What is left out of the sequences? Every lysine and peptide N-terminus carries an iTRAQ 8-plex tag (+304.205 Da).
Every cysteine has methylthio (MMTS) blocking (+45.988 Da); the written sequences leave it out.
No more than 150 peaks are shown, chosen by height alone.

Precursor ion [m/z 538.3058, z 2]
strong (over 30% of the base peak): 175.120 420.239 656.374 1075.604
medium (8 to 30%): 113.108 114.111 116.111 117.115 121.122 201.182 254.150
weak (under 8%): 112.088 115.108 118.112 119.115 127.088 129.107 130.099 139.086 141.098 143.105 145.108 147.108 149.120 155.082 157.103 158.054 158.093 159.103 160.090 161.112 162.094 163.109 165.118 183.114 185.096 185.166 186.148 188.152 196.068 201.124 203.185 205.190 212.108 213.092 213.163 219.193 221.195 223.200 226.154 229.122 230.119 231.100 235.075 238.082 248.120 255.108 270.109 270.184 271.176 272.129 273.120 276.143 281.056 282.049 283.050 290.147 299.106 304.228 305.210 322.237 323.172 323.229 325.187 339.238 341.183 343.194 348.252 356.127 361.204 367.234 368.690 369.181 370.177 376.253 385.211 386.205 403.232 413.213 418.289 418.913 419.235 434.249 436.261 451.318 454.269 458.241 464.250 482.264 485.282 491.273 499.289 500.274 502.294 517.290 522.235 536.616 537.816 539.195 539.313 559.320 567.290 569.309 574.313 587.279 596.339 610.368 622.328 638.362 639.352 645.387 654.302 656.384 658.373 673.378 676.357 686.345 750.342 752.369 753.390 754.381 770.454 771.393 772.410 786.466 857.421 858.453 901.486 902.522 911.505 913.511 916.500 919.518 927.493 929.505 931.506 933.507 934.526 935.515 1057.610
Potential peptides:
#1 DPGVLDR 99%
Mass error: -0.5 ppm; Intensity explained: 78%; From protein: Protein S100-A11 (S100A11, P31949)
Fragment matches: [(656.374, "y6"), (420.239, "b1"), (1075.604, "p"), (175.120, "y1"), (121.122, "tag reporter"), (114.111, "tag reporter"), (116.111, "tag reporter"), (254.150, "int(PGV)"), (117.115, "tag reporter"), (113.108, "tag reporter"), (115.108, "tag reporter"), (119.115, "tag reporter"), (118.112, "tag reporter"), (574.313, "b3"), (639.352, "y6-NH3"), (155.082, "int(PG)"), (638.362, "y6-H2O"), (673.378, "b4"), (482.264, "int(PGVLD)"), (158.093, "y1-NH3"), (273.120, "y2-NH3"), (386.205, "y3-NH3"), (901.486, "b6"), (559.320, "y5"), (112.088, "imm. R-NH3"), (367.234, "int(PGVL)"), (305.210, "intact tag"), (403.232, "y3"), (290.147, "y2"), (645.387, "a4"), (499.289, "b2-H2O"), (786.466, "b5"), (502.294, "y4"), (385.211, "int(GVLD)"), (517.290, "b2"), (270.184, "int(GVL)"), (127.088, "int(PG-CO)")]

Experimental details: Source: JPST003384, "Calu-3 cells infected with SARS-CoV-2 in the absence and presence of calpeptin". Sample organism: Homo sapiens. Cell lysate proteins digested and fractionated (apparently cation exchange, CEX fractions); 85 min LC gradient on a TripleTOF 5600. Conditions of this sample: strain: Calu-3; material: cells. Digested with trypsin. The data come from TripleTOF 5600.